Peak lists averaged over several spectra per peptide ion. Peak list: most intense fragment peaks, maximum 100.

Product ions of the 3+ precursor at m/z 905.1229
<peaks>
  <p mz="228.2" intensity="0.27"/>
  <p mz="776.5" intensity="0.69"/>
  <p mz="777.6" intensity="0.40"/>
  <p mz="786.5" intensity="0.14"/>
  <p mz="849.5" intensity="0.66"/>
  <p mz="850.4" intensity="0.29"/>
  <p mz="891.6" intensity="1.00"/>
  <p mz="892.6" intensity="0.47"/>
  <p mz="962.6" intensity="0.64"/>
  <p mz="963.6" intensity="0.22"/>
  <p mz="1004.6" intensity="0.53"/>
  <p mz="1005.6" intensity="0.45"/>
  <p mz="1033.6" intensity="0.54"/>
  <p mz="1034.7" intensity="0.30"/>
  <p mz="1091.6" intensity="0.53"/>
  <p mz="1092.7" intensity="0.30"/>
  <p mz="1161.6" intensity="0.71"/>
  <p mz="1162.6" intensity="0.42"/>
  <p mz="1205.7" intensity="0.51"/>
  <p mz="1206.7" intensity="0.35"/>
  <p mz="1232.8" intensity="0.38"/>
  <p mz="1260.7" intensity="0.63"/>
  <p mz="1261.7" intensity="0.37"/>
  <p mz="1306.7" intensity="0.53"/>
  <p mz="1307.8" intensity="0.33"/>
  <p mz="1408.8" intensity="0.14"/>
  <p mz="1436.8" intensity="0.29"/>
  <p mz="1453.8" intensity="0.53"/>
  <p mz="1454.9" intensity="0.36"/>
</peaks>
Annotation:
* 891.6 = y8
* 1161.6 = b12
* 776.5 = y7
* 849.5 = b8
* 962.6 = b9
* 1260.7 = b13
* 1033.6 = b10
* 1306.7 = y12
* 1004.6 = y9
* 1091.6 = y10
* 1453.8 = y13
* 1205.7 = y11
* 892.6 = y8+i
* 1162.6 = b12+i
* 777.6 = y7+i
* 1261.7 = b13+i
* 1454.9 = y13+i
* 1206.7 = y11+i
* 1307.8 = y12+i
* 1092.7 = y10+i
* 1034.7 = b10+i
* 1436.8 = y13-NH3
* 850.4 = b8+i
* 228.2 = b2
* 963.6 = b9+i
Leading candidate: RAN(deam)ASQYGLAAGVFTNSLDTANTLTR (moderate); alternatively RANASQ(deam)YGLAAGVFTNSLDTANTLTR (very weak)

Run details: Material from Zea mays was analysed. Ion dissociation was performed by HCD. Fragments were measured at unit resolution, so match them within 0.5 m/z.